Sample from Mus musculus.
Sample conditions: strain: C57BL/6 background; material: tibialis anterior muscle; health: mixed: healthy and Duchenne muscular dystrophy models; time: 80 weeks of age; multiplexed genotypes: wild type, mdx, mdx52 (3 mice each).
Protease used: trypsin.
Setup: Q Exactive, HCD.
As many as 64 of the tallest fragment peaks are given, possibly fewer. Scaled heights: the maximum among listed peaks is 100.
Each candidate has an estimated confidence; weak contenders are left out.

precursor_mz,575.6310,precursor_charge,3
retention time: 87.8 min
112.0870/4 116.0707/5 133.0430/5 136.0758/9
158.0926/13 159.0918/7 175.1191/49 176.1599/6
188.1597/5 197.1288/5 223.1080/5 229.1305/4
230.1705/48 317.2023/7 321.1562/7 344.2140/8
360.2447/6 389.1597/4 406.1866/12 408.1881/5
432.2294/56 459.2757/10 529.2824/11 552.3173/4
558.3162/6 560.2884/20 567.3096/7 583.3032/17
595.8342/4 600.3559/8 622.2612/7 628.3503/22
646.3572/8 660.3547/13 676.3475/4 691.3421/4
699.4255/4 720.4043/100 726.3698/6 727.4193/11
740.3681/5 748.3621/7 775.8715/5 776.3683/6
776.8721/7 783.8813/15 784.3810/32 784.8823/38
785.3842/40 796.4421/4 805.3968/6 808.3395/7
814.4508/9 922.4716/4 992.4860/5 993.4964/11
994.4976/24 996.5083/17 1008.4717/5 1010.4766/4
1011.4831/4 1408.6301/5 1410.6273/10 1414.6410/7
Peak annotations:
175.12  y1
406.19  y3
622.26  y5
808.34  y6
583.30  y7(2+)
691.34  y9(2+)
344.21  b1
560.29  b3
459.28  b4(2+)
552.32  b5(2+)
595.83  b6(2+)
660.35  b7(2+)
740.37  b8(2+)
158.09  y1-NH3
229.13  y2-NH3
389.16  y3-NH3
112.09  imm R-NH3
133.04  imm C(cam)
159.09  imm W
230.17  intact tag
Sequence: (+229.16)-NTDK(+229.16)WSEC(+57.02)AR - 99%
Mods: a TMT 6/10/11-plex tag on the N-terminus, a TMT 6/10/11-plex tag on K4 and carbamidomethylation on C8 | Molecular formula: C67[13C]8H119N19[15N]2O23S | Calculated mass: 1723.8717 Da | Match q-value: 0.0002 | Observed mass: 1723.871 Da | Stretches of unproven order: T2-D3
Likely interfering peptide: (+229.16)-SDPVVSYR (2+, m/z 576.32): b2 432.23, b3 529.28, b4 628.35, y6 720.40, b5 727.42, b6 814.45